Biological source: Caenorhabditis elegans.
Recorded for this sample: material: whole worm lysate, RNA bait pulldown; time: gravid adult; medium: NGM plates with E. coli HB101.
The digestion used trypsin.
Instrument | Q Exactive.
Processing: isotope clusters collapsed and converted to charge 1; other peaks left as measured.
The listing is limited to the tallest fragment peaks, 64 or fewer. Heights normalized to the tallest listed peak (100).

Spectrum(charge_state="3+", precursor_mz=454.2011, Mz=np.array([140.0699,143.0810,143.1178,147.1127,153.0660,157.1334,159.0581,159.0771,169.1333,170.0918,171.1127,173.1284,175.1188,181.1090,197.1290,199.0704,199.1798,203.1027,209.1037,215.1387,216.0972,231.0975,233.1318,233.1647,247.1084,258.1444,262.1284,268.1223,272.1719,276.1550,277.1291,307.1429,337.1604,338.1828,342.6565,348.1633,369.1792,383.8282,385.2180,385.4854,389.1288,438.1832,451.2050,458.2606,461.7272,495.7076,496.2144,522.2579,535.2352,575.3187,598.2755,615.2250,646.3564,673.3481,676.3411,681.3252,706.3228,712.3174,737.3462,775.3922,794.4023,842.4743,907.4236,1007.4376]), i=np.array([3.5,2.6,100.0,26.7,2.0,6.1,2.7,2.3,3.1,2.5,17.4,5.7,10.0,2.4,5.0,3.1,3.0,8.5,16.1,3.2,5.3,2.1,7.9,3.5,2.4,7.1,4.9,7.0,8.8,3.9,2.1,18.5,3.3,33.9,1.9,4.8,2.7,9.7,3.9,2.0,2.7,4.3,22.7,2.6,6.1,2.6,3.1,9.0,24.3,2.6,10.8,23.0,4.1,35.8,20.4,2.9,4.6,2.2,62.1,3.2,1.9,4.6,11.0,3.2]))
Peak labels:
| m/z | ion |
|---|---|
| 147.11 | y1 |
| 307.14 | y2 |
| 438.18 | y3 |
| 535.24 | y4 |
| 268.12 | y4^2 |
| 209.10 | b2 |
| 337.16 | b4 |
| 451.21 | b5 |
| 598.28 | b6 |
| 712.32 | b7 |
| 262.13 | b3-18 |
| 181.11 | a2 |
| 389.13 | int. PMC(+57.02) |
Possible sequences:
1. HAAGNFNNPMC(+57.02)K (99%)
Mods: carbamidomethylation on C11; Precursor error: +0.2 ppm; Share of listed intensity explained: 23%; Bonds covered: 9 of 11; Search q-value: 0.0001; Protein match: Probable succinyl-CoA:3-ketoacid coenzyme A transferase, mitochondrial (C05C10.3, Q09450); Position in protein: 224-235; Taxon: Caenorhabditis elegans; Observed mass: 1359.581 Da; Order taken from the database: H1-A2, A3-G4